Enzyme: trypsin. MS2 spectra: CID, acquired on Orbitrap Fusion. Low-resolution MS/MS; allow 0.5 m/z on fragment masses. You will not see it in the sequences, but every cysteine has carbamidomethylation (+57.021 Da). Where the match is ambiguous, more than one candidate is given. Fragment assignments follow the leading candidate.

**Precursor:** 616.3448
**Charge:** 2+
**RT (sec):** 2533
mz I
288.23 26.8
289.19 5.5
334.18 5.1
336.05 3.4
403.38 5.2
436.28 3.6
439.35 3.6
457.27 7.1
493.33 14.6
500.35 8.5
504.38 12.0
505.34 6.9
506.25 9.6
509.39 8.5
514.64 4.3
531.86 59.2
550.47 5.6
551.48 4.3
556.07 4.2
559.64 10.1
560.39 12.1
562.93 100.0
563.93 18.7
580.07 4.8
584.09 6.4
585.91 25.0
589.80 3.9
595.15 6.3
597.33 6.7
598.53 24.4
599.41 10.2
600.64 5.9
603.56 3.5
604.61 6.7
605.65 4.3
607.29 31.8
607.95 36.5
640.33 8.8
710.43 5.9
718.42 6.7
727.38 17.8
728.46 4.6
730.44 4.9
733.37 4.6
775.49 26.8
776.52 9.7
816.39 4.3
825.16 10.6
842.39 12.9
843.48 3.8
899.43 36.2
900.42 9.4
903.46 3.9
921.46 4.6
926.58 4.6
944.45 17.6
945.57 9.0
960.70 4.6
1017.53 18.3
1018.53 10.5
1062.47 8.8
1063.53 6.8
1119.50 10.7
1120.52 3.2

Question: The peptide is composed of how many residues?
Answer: The peptide has 12 residues.

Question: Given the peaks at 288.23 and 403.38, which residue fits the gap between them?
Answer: For a gap of 115.15, the match is aspartate (D), with residue mass 115.03.

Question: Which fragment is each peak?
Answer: parent-H2O++ at 607.29; y2 at 288.23; y7 at 775.49; y10 at 1017.53; b10 at 944.45; y4 at 504.38; y10 isotope at 1018.53; y7 isotope at 776.52; b10 isotope at 945.57; y10-H2O++ at 500.35; y10++ at 509.39; b5 at 457.27; y6 at 718.42; b7-H2O at 597.33; b8-H2O at 710.43; y3 at 403.38; b10-H2O at 926.58; b8 at 728.46; y8 at 903.46; b5-H2O at 439.35

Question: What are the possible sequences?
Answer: LTGGQGTLTDLR (confidence 99%)